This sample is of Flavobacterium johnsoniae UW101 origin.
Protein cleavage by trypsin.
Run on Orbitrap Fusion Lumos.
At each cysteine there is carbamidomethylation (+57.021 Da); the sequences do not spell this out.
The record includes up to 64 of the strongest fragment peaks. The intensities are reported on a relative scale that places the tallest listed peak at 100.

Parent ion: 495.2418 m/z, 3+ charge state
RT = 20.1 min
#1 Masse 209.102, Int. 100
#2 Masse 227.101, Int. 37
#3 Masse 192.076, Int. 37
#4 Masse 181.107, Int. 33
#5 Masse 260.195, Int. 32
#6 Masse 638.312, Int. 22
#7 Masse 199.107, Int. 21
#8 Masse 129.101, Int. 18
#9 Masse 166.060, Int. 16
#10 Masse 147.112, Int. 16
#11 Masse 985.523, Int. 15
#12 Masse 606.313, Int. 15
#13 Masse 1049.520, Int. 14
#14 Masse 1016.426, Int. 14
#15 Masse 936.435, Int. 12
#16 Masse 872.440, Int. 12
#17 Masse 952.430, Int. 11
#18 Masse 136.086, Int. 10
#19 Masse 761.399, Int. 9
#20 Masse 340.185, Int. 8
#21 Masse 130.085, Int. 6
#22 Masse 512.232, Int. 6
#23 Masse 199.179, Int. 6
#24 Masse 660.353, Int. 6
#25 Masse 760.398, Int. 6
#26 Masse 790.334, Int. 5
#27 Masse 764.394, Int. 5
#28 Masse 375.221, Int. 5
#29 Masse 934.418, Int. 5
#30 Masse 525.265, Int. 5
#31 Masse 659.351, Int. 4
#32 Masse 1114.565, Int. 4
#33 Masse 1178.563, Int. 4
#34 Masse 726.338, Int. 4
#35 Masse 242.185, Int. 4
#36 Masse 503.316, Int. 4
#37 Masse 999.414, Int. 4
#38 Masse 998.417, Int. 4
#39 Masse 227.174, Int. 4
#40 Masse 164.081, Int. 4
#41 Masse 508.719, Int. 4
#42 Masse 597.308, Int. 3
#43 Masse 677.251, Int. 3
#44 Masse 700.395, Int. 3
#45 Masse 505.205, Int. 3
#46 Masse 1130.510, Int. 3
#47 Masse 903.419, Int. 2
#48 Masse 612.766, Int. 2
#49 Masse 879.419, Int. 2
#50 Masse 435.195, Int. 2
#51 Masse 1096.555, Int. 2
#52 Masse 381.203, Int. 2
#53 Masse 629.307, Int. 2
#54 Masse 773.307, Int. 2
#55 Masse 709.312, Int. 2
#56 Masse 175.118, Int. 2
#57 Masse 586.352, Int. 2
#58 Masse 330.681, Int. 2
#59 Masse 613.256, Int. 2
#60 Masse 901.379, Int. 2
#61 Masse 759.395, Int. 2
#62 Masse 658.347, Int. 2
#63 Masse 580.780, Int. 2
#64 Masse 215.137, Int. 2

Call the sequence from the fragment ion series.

Neutral mass 1482.704 Da (precursor m/z 495.2418, 3+).

y ions read from the C-terminal end; the starting point is water plus a proton (19.018):
y1 147.112: +128.094 = K
y2 260.195: +113.083 = L/I
y3 375.221: +115.026 = D
y4 503.316: +128.095 = K
y6 764.394: +261.078 = a gap that could be C(+57.02) + T, or M(+15.99) + N
y7 879.419: +115.025 = D
y8 936.435: +57.016 = G
y9 1049.520: +113.085 = L/I
y10 1178.563: +129.043 = E
How far from the last y ion to MH+? 305.15 = a gap (residues unknown)

With a proton (1.007) as the starting point, the b ladder from the N-terminus reads:
b2 209.102: +208.095 = a gap that could be A + H
b4 435.195: +226.093 = a gap that could be E + P

Between the cleavages of b 209.102 and y 1178.563, by the precursor mass: 97.05 = P

From these steps alone: [208.095 Da]PELGD[261.078 Da]KDLK. Read L as L or I.

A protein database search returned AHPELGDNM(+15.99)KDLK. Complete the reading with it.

The gap of 208.095 is AH, calculated 208.096.
The gap of 261.078 is NM(+15.99), calculated 261.078.
Calculated mass 1482.714 Da; observed 1482.704 Da.

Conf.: 0.99
Interpreted peaks: y1 at 147.112; y2 at 260.195; y3 at 375.221; y4 at 503.316; y6 at 764.394; y7 at 879.419; y8 at 936.435; y9 at 1049.520; y9++ at 525.265; y10 at 1178.563; y11++ at 638.312; b2 at 209.102; b4 at 435.195; b11++ at 612.766; y1-H2O at 129.101; y1-NH3 at 130.085; y2-H2O at 242.185; y5-CH4SO at 586.352; y6-CH4SO at 700.395; y8-CH4SO at 872.440; y9-CH4SO at 985.523; y10-CH4SO at 1114.565; y10-H2O++ at 580.780; y11-CH4SO++ at 606.313; y11-H2O++ at 629.307; a2 at 181.107; internal PE-CO at 199.107; internal PE at 227.101; internal PEL at 340.185; internal DNM(+15.99)K at 505.205; internal PELGD at 512.232